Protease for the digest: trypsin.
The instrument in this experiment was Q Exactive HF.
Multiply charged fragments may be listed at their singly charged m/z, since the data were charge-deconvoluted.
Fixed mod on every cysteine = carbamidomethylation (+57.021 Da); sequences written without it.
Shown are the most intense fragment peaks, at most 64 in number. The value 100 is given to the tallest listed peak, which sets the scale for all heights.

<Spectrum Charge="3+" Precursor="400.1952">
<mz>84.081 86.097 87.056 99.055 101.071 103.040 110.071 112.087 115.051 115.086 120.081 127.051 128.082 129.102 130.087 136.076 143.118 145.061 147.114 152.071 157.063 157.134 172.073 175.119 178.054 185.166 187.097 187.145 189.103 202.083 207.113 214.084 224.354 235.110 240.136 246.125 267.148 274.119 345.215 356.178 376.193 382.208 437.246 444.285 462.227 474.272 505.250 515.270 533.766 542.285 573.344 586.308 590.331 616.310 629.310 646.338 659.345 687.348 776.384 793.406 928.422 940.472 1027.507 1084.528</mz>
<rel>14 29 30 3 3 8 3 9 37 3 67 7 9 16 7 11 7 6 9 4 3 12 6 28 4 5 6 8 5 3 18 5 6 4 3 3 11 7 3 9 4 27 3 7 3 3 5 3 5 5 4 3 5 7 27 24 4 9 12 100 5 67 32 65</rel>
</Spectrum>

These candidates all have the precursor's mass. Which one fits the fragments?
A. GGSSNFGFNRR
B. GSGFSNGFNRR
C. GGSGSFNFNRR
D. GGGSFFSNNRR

D fits best.

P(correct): 99%
Fragment annotation: a2 at 87.056, R-NH3 immonium at 112.087, b2 at 115.051, F immonium at 120.081, internal GS-H2O at 127.051, internal GS at 145.061, b3 at 172.073, y1 at 175.119, internal SN at 202.083, internal SF-CO at 207.113, internal SF at 235.110, y7-NH3 2+ at 462.227, y8-H2O 2+ at 505.250, y9-H2O 2+ at 533.766, y4-NH3 at 542.285, y5-NH3 at 629.310, y5 at 646.338, y6-NH3 at 776.384, y6 at 793.406, y7 at 940.472, y8 at 1027.507, y9 at 1084.528